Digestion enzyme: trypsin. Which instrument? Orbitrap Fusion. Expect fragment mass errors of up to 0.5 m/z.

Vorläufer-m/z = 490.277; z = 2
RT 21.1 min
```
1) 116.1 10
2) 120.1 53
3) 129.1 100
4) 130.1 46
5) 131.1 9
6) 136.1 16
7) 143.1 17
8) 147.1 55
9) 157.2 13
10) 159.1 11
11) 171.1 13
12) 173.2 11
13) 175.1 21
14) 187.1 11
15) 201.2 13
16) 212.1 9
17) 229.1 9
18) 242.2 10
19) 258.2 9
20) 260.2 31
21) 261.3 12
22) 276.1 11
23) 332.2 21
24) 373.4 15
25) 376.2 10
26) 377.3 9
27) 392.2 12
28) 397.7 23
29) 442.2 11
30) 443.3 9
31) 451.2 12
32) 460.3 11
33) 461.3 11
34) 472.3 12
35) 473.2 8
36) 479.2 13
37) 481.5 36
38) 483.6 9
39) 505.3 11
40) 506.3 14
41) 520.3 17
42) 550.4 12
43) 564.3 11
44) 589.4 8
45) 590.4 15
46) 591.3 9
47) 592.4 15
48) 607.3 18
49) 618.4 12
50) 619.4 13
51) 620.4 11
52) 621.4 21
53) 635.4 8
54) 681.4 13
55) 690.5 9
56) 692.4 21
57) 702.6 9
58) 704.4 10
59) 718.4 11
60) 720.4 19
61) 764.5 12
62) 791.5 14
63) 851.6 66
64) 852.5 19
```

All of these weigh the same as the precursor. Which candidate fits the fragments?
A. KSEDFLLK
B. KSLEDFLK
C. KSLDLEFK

Answer A: KSEDFLLK. Series b and y, matched ions: 10 for A, 6 for B and 3 for C.

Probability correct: 0.99
Peak labels: 120.1 [immonium F]; 129.1 [y1-18]; 147.1 [y1]; 242.2 [y2-18]; 260.2 [y2]; 373.4 [y3]; 442.2 [b4-18]; 460.3 [b4]; 481.5 [precursor-18^2]; 520.3 [y4]; 589.4 [b5-18]; 607.3 [b5]; 618.4 [y5-17]; 635.4 [y5]; 720.4 [b6]; 764.5 [y6]; 851.6 [y7]; 852.5 [y7 isotope]